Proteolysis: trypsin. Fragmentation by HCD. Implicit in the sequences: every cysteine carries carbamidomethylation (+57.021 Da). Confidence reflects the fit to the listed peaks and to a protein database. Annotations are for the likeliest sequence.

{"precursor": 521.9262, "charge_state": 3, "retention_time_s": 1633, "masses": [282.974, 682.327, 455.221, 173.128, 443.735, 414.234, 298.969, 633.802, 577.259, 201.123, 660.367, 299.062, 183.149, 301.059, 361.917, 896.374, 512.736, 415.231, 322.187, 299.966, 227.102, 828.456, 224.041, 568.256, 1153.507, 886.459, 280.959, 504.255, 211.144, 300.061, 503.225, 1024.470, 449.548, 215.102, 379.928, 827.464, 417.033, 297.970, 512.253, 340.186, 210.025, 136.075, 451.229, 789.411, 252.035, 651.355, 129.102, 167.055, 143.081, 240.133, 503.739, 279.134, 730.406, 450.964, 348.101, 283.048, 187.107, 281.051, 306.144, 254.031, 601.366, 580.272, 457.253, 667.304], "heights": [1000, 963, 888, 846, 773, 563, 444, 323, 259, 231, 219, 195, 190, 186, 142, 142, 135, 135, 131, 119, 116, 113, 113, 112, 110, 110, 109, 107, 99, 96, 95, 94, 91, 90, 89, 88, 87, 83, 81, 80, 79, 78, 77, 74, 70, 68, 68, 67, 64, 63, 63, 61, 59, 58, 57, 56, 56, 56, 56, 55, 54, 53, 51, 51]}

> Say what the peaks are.
322.187  y2 +FR
451.229  y3 +E
580.272  y4 +E
667.304  y5 +S
896.374  y7 +DN
1024.470  y8 +K
512.736  y8^2
1153.507  y9 +E
577.259  y9^2
633.802  y10^2 +L
682.327  y11^2 +P
455.221  y11^3
201.123  b2 +TV
568.256  y9-H2O^2
173.128  a2
340.186  internal-PLE

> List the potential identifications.
TVPLEKDNSEEFR, very high, 99%